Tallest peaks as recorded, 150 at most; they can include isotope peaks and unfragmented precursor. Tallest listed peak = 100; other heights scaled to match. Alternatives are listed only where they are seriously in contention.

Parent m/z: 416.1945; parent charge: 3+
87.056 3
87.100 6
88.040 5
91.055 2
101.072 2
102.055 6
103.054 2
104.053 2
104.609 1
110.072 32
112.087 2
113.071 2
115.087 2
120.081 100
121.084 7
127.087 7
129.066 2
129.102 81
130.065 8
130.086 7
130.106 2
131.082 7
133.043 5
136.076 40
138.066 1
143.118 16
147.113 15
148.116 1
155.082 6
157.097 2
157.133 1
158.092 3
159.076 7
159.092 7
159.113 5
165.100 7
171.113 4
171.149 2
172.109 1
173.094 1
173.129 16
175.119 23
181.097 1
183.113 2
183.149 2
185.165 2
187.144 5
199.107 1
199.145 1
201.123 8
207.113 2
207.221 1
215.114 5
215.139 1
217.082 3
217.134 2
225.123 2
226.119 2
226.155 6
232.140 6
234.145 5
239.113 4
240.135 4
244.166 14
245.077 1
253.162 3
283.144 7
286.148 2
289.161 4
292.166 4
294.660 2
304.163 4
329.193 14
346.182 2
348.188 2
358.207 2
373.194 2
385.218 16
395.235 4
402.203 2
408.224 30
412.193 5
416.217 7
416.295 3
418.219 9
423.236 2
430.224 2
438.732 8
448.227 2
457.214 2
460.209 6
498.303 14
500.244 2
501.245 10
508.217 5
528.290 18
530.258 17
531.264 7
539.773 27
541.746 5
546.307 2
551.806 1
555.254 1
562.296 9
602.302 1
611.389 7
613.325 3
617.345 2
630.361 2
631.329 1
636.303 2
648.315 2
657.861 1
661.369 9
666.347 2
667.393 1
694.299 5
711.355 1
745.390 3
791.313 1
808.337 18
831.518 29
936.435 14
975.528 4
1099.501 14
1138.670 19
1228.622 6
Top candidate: FYKNWC[+57.0215]NSK 99%
PTMs: carbamidomethylation on C6
Formula: C57H79N15O15S
Error: +1.3 ppm
Observed mass: 1245.562 Da
Annotated peaks:
- 87.056: N immonium
- 120.081: F immonium
- 121.084: F immonium isotope
- 129.102: y1-H2O
- 130.086: y1-NH3
- 130.106: y1-H2O isotope
- 133.043: C(cam) immonium
- 136.076: Y immonium
- 147.113: y1
- 148.116: y1 isotope
- 159.092: W immonium
- 234.145: y2
- 283.144: a2
- 348.188: y3
- 460.209: y7-NH3²⁺
- 508.217: y4
- 541.746: y8-NH3²⁺
- 694.299: y5
- 791.313: y6-NH3
- 808.337: y6
- 936.435: y7
- 1099.501: y8

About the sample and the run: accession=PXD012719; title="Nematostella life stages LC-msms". This sample is of Nematostella vectensis origin. Enzyme: trypsin. Analysis was carried out on Q Exactive. Note that fragments of known charge are reported as if singly charged.